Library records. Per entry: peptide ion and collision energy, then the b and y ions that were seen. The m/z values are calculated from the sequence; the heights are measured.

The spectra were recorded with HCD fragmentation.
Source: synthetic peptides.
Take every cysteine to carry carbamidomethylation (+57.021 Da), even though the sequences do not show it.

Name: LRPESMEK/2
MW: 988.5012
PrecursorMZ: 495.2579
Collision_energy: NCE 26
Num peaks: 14
147.1128 474 y1
270.1924 209 b2
276.1554 153 y2
357.6838 21 b6²⁺
360.6653 33 y6²⁺
407.1959 40 y3
422.2051 52 b7²⁺
438.7158 32 y7²⁺
494.2279 176 y4
496.2878 166 b4
583.3198 173 b5
714.3604 504 b6
720.3232 401 y6
843.4029 999 b7

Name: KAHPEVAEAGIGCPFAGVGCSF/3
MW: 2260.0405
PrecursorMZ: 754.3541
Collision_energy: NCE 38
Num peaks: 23
166.0863 999 y1
200.1394 88 b2
253.1183 541 y2
337.1983 195 b3
367.2032 40 b7²⁺
413.1489 44 y3
431.7245 50 b8²⁺
467.2431 58 b9²⁺
495.7538 99 b10²⁺
552.2958 70 b11²⁺
563.2936 82 b5
580.8066 39 b12²⁺
660.8219 53 b13²⁺
662.3621 71 b6
733.3992 106 b7
782.8824 38 b15²⁺
862.4418 144 b8
933.4789 107 b9
941.4186 49 y9
990.5003 376 b10
1103.5844 120 b11
1160.6058 127 b12
1320.6365 58 b13

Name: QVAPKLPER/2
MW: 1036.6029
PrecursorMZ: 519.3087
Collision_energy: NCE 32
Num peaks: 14
175.1190 285 y1
228.1343 253 b2
299.1714 169 b3
304.1616 21 y2
321.7003 41 y5²⁺
370.2267 553 y6²⁺
401.2143 417 y3
405.7452 311 y7²⁺
455.2794 50 y8²⁺
514.2984 293 y4
642.3933 168 y5
739.4461 999 y6
810.4832 654 y7
863.4985 20 b8

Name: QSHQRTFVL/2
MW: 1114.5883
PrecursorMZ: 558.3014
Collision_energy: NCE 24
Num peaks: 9
132.1019 148 y1
231.1703 127 y2
443.2199 407 b7²⁺
450.7561 532 y7²⁺
492.7541 999 b8²⁺
494.2722 131 y8²⁺
763.4461 130 y6
885.4326 113 b7
900.5050 157 y7

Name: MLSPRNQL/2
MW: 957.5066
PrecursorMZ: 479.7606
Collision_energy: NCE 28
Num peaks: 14
132.1019 26 y1
245.1318 232 b2
314.1823 28 y5²⁺
332.1638 82 b3
350.1840 2 b6²⁺
357.6983 34 y6²⁺
374.2034 4 y3
414.2133 8 b7²⁺
530.3045 19 y4
585.3177 4 b5
627.3573 373 y5
699.3607 12 b6
714.3893 999 y6
827.4734 225 y7

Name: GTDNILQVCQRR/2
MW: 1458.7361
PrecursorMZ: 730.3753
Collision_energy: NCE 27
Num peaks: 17
159.0764 12 b2
175.1190 114 y1
388.1463 47 b4
423.7218 24 y6²⁺
459.2786 16 y3
480.2638 36 y7²⁺
501.2303 75 b5
536.8058 33 y8²⁺
593.8273 999 y9²⁺
614.3144 29 b6
619.3093 16 y4
651.3408 65 y10²⁺
718.3777 17 y5
742.3730 23 b7
841.4414 20 b8
959.5203 23 y7
1285.6317 71 b11